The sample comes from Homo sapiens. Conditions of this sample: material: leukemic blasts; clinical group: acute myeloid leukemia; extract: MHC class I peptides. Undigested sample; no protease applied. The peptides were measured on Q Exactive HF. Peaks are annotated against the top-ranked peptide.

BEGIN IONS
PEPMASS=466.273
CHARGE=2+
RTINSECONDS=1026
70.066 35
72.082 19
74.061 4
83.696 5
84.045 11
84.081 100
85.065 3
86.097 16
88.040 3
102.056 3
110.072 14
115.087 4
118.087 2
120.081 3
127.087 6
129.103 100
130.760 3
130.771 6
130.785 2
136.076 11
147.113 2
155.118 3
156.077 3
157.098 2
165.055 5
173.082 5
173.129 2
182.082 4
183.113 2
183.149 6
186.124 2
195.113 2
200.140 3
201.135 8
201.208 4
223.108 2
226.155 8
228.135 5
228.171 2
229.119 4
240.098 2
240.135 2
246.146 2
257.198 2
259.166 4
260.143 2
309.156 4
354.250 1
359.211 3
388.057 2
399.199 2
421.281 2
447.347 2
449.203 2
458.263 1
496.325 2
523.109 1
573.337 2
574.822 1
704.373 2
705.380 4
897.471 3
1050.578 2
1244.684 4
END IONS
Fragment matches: y1 +V at 118.09; y2 +Q at 246.15; y5 +KAQ at 573.34; y6 +M at 704.37; b2 +KV at 228.17; b3 +M at 359.21; y2-H2O at 228.14; y2-NH3 at 229.12; Imm-V at 72.08; Imm-Q-NH3 at 84.05; Imm-K-NH3 at 84.08
Candidate peptides:
#1 KVMKAQQV - 90%
Matched intensity: 32%; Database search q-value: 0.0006; From protein: Armadillo repeat-containing protein 1 (ARMC1, Q9NVT9); Location: 204-211; Measured neutral mass: 930.531 Da